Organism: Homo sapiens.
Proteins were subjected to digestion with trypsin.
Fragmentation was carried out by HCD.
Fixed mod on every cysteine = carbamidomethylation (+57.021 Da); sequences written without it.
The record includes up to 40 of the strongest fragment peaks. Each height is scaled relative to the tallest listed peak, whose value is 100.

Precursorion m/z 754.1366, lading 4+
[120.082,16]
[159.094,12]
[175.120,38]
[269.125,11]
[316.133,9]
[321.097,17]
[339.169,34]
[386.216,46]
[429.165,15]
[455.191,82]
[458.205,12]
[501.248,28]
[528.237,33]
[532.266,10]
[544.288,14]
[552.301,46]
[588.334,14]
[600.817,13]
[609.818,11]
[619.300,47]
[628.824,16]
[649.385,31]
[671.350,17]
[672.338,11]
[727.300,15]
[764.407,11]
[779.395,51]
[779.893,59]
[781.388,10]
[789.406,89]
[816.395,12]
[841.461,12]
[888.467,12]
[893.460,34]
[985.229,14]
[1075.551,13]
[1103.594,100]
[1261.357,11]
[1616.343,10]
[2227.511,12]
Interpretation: ARDDTKEWLIEVPGNADPLEDQFAKR [0.90]
Mods: none | Formula: C132H205N37O44 | Error: +7.7 ppm | Share of listed intensity explained: 53% | Cleavages seen: 10 of 25 | Observed mass: 3012.517 Da | Order not shown by the fragments: A1-D4, T5-E7, L9-V12, P13-A16, P18-L19, Q22-K25
Fragment ions: y9 (1103.59); internal-PGNAD (455.19); y14²⁺ M+1 (779.89); y14²⁺ (779.40); y9²⁺ (552.30); y1 (175.12); y7 (893.46); y5 (649.39); y18³⁺ (671.35); imm. F (120.08); y10-H2O²⁺ (600.82); imm. W (159.09); b7 (816.40); b4 (458.21); internal-PGN (269.13); y10²⁺ (609.82); y6 (764.41)